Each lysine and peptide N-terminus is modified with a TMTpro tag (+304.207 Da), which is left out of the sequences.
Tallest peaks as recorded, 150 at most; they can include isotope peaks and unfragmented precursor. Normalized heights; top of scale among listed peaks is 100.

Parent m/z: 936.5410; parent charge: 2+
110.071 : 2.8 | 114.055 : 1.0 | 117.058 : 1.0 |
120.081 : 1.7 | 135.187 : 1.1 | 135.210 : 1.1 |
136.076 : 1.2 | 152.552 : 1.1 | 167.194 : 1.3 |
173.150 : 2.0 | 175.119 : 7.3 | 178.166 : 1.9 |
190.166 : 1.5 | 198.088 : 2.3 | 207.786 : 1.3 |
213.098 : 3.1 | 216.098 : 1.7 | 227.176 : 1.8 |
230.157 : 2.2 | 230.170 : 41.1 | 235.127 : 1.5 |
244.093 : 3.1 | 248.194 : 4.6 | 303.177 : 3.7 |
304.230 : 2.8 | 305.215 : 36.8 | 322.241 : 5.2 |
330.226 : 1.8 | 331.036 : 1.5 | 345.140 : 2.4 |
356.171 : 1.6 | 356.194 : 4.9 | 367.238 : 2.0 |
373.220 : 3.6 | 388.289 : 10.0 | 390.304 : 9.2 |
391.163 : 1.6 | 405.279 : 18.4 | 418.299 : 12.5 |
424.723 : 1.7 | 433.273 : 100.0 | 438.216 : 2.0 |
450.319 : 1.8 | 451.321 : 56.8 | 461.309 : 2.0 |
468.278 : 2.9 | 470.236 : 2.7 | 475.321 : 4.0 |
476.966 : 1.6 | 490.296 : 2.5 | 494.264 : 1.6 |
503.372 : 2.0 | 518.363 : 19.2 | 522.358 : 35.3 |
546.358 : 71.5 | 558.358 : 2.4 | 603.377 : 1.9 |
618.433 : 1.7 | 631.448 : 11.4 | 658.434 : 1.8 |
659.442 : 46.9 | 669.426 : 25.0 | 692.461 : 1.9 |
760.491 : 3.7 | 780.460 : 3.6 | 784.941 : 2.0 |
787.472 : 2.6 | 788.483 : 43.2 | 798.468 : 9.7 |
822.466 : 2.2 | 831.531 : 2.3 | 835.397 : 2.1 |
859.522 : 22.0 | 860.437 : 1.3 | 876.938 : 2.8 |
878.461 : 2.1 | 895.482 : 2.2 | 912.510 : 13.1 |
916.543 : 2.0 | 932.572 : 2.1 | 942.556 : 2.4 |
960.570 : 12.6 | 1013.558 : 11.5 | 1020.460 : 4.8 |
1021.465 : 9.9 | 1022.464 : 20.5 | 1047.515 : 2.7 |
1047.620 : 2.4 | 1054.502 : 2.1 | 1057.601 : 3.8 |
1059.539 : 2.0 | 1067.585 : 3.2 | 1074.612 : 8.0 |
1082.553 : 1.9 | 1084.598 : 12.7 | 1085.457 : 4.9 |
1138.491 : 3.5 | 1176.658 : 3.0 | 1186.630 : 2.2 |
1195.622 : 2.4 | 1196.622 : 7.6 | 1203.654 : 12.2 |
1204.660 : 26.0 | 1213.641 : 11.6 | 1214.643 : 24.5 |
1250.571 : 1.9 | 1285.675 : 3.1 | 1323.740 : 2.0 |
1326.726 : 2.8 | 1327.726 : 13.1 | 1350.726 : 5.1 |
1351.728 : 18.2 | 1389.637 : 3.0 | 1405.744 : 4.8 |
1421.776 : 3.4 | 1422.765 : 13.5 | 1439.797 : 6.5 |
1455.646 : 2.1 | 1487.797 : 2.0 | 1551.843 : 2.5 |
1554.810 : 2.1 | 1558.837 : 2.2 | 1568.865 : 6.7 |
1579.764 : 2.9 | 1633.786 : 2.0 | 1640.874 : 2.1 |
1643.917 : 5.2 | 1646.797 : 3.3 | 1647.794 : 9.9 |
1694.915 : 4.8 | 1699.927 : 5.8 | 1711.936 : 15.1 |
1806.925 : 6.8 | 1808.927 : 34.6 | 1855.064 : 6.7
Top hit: QLIEATNEFAK
Confidence in the match: high, 99%
Chemical formula: C72[13C]14H140N16[15N]4O25 | Theoretical neutral mass: 1871.0650 Da | Error: +1.3 ppm | Cleavages seen: 10 of 10 | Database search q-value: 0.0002 | Protein match: Coiled-coil domain-containing protein 90B, mitochondrial (Ccdc90b, Q8C3X2) | Position in protein: 187-197 | Organism: Mus musculus | Stretches of unproven order: none
Identified fragments:
  120.081 F immonium
  198.088 int(TN-H2O)
  216.098 int(TN)
  227.176 int(LI)
  244.093 int(NE)
  305.215 tag ion
  345.140 int(TNE)
  391.163 int(NEF)
  405.279 a1
  433.273 b1
  451.321 y1
  518.363 a2
  522.358 y2
  546.358 b2
  631.448 a3
  659.442 b3
  669.426 y3
  760.491 a4
  780.460 y4-H2O
  788.483 b4
  798.468 y4
  831.531 a5
  859.522 b5
  895.482 y5-NH3
  912.510 y5
  932.572 a6
  942.556 b6-H2O
  960.570 b6
  1013.558 y6
  1074.612 b7
  1084.598 y7
  1186.630 b8-NH3
  1195.622 y8-H2O
  1196.622 y8-NH3
  1203.654 b8
  1213.641 y8
  1326.726 y9
  1350.726 b9
  1439.797 y10

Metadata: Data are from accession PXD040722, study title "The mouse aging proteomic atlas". Organism: Mus musculus. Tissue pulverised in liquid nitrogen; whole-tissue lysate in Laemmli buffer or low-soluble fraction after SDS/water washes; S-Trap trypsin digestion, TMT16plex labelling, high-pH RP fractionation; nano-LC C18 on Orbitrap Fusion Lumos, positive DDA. Digest: trypsin. The experiment used Orbitrap Fusion Lumos as its mass spectrometer.